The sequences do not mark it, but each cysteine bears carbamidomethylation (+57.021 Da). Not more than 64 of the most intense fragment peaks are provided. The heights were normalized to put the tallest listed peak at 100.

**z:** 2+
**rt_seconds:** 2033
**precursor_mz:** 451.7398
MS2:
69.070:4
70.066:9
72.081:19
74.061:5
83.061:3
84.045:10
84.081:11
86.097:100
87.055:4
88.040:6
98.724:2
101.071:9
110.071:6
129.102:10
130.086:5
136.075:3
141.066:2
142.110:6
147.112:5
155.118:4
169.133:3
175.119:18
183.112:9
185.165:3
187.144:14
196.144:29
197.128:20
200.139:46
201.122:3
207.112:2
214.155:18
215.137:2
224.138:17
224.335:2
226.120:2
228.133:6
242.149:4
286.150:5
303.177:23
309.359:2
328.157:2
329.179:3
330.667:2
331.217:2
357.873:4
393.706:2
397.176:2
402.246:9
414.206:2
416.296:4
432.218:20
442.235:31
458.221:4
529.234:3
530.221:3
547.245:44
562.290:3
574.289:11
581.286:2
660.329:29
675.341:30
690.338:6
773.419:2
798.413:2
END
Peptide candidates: {"QLIDEQR via the M+1 peak": 0.90}
Share of listed intensity explained: 52%
Bonds covered: 6 of 6
Measured neutral mass: 901.465 Da (M+1 peak)
Assigned peaks: imm L/I (86.10) | y(4) (547.25) | precursor-H2O^2 (442.24) | y(5) (660.33) | y(2) (303.18) | y(3) (432.22) | y(1) (175.12) | a(2) (214.16) | b(2)-H2O (224.14) | imm E-H2O (84.05) | a(1) (101.07) | imm D (88.04) | y(2)-NH3 (286.15) | b(2) (242.15) | y(4)-H2O (529.23) | y(4)-NH3 (530.22) | y(6) (773.42) | y(3)-H2O (414.21) | b(5)-H2O (581.29) | y(5)^2 (330.67)
Probable co-eluting peptide: NITGDVAGR (2+), giving b(2) (228.13) | b(3) (329.18) | y(4) (402.25) | y(6) (574.29) | y(7) (675.34)

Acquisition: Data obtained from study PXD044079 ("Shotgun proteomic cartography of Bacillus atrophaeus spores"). Sample from Bacillus atrophaeus ATCC 9372. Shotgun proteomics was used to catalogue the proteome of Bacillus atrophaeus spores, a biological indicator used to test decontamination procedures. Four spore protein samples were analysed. Sample conditions: strain: ATCC 9372; material: spores; extract: SDS-PAGE single band, trypsin digest. Digest: trypsin. Mass spectrometer used: Q Exactive HF.